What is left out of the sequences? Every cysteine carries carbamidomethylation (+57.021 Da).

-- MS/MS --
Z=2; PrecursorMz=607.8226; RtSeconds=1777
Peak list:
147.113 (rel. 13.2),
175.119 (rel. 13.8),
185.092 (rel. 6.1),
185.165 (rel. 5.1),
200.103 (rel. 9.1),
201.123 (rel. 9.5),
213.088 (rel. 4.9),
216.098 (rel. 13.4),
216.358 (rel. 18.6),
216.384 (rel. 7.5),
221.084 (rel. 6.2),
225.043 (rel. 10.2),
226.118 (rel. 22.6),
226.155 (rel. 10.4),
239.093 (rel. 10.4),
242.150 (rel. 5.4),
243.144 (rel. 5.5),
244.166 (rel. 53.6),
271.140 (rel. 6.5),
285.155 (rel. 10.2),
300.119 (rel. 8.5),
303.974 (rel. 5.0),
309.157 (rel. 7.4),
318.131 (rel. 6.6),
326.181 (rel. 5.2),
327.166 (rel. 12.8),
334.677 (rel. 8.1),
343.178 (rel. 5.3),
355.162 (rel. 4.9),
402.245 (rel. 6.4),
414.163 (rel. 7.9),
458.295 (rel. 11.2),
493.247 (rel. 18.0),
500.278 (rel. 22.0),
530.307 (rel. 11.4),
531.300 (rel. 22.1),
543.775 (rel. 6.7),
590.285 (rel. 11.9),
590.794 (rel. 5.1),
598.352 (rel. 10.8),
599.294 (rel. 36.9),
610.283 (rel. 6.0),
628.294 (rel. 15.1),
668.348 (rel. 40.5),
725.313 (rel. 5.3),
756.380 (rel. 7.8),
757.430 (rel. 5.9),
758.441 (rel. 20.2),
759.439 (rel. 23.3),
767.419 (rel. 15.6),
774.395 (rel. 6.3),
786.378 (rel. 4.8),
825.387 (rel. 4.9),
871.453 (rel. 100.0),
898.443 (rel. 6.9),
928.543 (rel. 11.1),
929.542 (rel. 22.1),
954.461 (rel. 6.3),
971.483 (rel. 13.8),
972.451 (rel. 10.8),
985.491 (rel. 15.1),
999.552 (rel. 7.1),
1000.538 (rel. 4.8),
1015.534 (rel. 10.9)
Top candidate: TNKPNSDTLPK
Confidence: almost certain, 99%
Calculated monoisotopic mass: 1213.6303 Da
Precursor mass error: +0.3 ppm
Bonds covered: 6 of 10
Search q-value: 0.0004
Protein: Family with sequence similarity 114 member A1 (FAM114A1, A0A3Q1NHI6)
Residues: 76-86
Measured neutral mass: 1213.631 Da
Specificity: one end was not made by the enzyme
Order not fixed by the main ion series: T1-N2, N5-D7, T8-L9
Matched peaks:
147.113  y1+
216.098  b2+
226.155  y2-H2O+
244.166  y2+
326.181  b3-H2O+
327.166  b3-NH3+
414.163  int PNSD
458.295  y4+
500.278  y9++
628.294  int PNSDTL
774.395  y7+
871.453  y8+
954.461  b9-NH3+
971.483  b9+
999.552  y9+

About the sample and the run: The sample originates from Bos taurus. The sample: material: testes parenchyma. Digestion protease: trypsin. Spectra were acquired by HCD fragmentation; the instrument was Q Exactive.